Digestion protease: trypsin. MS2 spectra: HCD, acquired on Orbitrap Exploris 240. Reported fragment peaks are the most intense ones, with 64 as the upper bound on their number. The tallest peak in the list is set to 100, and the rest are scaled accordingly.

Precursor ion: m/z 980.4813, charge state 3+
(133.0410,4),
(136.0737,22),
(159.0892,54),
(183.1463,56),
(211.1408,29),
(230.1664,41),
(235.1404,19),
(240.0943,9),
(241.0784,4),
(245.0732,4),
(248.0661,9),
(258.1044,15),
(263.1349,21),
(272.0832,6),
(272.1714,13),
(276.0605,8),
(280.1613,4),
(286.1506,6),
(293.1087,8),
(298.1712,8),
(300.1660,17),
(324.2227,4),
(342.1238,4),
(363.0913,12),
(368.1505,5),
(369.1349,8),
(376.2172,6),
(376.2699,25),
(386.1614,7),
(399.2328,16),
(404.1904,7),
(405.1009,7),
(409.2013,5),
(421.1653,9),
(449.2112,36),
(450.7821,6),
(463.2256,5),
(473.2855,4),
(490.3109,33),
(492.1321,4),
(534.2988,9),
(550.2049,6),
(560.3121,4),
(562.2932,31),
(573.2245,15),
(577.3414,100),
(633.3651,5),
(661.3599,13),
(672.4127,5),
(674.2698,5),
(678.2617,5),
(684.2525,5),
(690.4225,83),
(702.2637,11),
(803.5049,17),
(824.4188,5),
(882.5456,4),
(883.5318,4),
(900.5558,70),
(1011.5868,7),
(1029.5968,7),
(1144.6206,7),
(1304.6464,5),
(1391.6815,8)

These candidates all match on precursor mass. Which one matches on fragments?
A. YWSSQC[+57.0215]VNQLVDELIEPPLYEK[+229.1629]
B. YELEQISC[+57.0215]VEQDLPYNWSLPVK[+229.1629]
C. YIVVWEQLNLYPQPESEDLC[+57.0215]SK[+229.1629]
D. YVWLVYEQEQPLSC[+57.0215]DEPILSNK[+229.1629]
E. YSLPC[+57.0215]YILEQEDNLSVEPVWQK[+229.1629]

D fits best. Looking at matched b and y ions, we get 2 for A, 2 for B, 3 for C, 16 for D and 2 for E.

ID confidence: very strong
Identified fragments: 133.0410 -> imm. C(cam) | 136.0737 -> imm. Y | 159.0892 -> imm. W | 183.1463 -> int PL-CO | 211.1408 -> int PL | 230.1664 -> cleaved tag | 235.1404 -> a2+ | 240.0943 -> int EQ-H2O | 245.0732 -> int DE | 248.0661 -> int SC[+57.0215] | 258.1044 -> int EQ | 263.1349 -> b2+ | 272.1714 -> int WL-CO | 276.0605 -> int C[+57.0215]D | 280.1613 -> int PLS-H2O | 286.1506 -> int VW | 293.1087 -> int YE | 298.1712 -> int PLS | 300.1660 -> int WL | 324.2227 -> int PIL | 342.1238 -> int DEP | 363.0913 -> int SC[+57.0215]D | 368.1505 -> int QEQ-H2O | 376.2172 -> int LVY | 376.2699 -> y1+ | 386.1614 -> int QEQ | 399.2328 -> int VWL | 405.1009 -> int C[+57.0215]DE | 421.1653 -> int YEQ | 449.2112 -> b3+ | 450.7821 -> y6++ | 473.2855 -> y2-NH3+ | 490.3109 -> y2+ | 492.1321 -> int SC[+57.0215]DE | 534.2988 -> a4+ | 550.2049 -> int YEQE | 560.3121 -> y3-NH3+ | 562.2932 -> b4+ | 573.2245 -> int PLSC[+57.0215]D | 577.3414 -> y3+ | 633.3651 -> a5+ | 661.3599 -> b5+ | 672.4127 -> y4-H2O+ | 690.4225 -> y4+ | 702.2637 -> int PLSC[+57.0215]DE | 803.5049 -> y5+ | 824.4188 -> b6+ | 882.5456 -> y6-H2O+ | 883.5318 -> y6-NH3+ | 900.5558 -> y6+ | 1011.5868 -> y7-H2O+ | 1029.5968 -> y7+ | 1144.6206 -> y8+ | 1304.6464 -> y9+ | 1391.6815 -> y10+